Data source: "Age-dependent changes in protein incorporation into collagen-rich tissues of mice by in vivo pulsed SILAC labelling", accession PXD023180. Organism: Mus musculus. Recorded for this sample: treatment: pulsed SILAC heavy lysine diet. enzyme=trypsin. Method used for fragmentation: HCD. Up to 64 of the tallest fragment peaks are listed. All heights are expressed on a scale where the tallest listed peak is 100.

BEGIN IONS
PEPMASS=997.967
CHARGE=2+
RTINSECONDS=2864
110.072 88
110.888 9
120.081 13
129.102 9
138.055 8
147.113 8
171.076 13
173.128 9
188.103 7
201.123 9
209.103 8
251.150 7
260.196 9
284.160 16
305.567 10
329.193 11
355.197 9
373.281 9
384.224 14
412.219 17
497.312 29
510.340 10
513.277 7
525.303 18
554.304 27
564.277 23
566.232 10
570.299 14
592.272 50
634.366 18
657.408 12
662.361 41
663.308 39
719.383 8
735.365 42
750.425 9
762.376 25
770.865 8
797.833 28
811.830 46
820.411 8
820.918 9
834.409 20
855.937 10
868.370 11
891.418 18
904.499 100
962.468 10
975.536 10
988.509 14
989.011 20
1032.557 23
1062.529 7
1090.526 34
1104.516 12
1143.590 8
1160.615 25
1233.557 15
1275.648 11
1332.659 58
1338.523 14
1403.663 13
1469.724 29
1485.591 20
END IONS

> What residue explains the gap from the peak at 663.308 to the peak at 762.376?
Between the peaks lies a gap of 99.068, matching valine (V), for which the residue mass is 99.068.

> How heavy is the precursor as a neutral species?
1993.919 Da, obtained as 2 × (m/z − 1.00728).

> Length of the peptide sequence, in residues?
17 residues long.

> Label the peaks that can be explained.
{"y1 +K": 147.11, "y2 +L": 260.20, "y3 +I": 373.28, "y4 +H": 510.34, "y5 +F": 657.41, "y9": 1104.52, "y10 +E": 1233.56, "y12 +AV": 1403.66, "y13++ +H": 770.87, "b5": 592.27, "b6 +A": 663.31, "b7 +V": 762.38, "b8 +E": 891.42, "b12": 1338.52, "b13 +F": 1485.59, "b14++ +H": 811.83, "b15++ +I": 868.37, "y1-H2O": 129.10, "a5": 564.28, "imm. H": 110.07, "imm. F": 120.08}

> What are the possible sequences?
[-17.0265]-QLTEHAVEGDC[+57.0215]DFHILK [0.99]

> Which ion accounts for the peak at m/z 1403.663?
The identity of the m/z 1403.663 peak is y12: the last 12 residues (AVEGDCDFHILK), charge 1+.